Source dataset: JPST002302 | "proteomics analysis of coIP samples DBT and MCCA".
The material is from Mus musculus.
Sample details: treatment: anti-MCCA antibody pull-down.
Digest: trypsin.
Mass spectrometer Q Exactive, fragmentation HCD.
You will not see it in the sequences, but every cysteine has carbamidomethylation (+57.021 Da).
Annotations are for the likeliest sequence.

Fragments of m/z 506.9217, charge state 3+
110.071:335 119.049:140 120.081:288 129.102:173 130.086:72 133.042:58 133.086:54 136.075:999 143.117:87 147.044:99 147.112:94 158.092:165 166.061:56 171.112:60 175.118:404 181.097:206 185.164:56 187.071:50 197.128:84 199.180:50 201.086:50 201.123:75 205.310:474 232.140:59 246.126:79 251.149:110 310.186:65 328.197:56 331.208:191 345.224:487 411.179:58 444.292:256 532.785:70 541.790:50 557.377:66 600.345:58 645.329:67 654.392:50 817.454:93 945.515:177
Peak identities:
* 175.12 = y(1) +R
* 345.22 = y(3) +GL
* 444.29 = y(4) +V
* 557.38 = y(5) +I
* 654.39 = y(6) +N[-17.0265]
* 817.45 = y(7) +Y
* 945.52 = y(8) +Q
* 541.79 = y(9)(2+) +H
* 158.09 = y(1)-17
* 328.20 = y(3)-17
* 143.12 = internal GL-28
* 171.11 = internal GL
* 251.15 = internal LH
* 411.18 = internal CLH
* 110.07 = Imm-H
* 133.04 = Imm-C(cam)
* 136.08 = Imm-Y
Candidate sequences:
1. YCLHQYN[-17.0265]IVGLR	75%
Neutral mass: 1517.743 Da